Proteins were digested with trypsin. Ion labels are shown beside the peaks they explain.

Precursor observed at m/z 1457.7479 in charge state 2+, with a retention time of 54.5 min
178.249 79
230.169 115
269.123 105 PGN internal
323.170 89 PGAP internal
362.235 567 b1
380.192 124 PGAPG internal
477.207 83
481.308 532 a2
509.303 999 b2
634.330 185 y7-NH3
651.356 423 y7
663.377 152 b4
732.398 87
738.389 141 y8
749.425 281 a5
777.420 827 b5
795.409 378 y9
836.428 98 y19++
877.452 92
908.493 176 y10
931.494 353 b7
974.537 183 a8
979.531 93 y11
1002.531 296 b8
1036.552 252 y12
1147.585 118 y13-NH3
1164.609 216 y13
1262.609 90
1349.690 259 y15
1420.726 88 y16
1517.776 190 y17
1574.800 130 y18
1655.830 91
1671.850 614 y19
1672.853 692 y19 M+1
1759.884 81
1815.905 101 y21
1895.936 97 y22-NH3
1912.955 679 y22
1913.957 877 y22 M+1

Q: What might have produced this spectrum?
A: [TMTpro]-GFPGNPGAPGSPGPAGQQGAIGSPGPAGPR
Posterior probability: 99%